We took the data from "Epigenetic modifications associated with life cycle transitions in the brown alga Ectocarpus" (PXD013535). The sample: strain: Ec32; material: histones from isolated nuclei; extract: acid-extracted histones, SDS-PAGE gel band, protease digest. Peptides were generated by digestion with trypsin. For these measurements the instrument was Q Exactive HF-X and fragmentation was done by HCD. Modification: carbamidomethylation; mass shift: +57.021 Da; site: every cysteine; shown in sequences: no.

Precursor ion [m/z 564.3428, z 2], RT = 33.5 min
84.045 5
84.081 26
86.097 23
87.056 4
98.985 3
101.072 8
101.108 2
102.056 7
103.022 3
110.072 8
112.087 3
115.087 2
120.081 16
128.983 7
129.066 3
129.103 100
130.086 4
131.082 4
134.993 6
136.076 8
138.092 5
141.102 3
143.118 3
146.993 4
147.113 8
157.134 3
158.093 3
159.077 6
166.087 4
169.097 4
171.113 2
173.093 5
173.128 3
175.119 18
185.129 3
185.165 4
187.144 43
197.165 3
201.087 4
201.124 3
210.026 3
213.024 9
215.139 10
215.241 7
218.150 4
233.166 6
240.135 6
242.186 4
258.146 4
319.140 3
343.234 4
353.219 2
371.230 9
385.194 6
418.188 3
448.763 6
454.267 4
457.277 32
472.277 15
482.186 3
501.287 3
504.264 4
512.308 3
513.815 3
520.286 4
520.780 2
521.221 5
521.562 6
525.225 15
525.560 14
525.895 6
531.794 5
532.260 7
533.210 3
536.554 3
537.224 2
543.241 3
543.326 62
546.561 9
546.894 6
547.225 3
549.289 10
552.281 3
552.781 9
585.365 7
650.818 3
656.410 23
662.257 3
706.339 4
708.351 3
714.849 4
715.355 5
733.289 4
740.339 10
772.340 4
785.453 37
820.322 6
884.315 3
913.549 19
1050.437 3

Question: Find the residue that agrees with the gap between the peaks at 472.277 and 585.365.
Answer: A residue mass of 113.084, that of leucine or isoleucine (L/I), matches the observed gap of 113.088.

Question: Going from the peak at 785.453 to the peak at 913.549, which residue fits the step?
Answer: The gap is 128.096, which matches lysine (K), residue mass 128.095.

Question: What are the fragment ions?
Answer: 175.119 (y1 +R), 543.326 (y5), 656.410 (y6 +I), 785.453 (y7 +E), 913.549 (y8 +K), 457.277 (y8++), 513.815 (y9++ +L), 215.139 (b2 +TL), 343.234 (b3 +K), 472.277 (b4 +E), 585.365 (b5 +I), 158.093 (y1-NH3), 448.763 (y8-NH3++), 454.267 (b4-H2O), 187.144 (a2), 353.219 (int LKE-H2O), 371.230 (int LKE), 84.045 (imm(E-H2O)), 84.081 (imm(K-NH3)), 86.097 (imm(L/I)), 101.108 (imm(K)), 102.056 (imm(E)), 112.087 (imm(R-NH3))

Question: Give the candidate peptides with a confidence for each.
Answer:
1. TLKEIPVATR (prob. 99%)

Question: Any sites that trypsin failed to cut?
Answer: Missed sites: 1, after K3.

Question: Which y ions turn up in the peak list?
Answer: y1, y5, y6, y7, y8 and y9.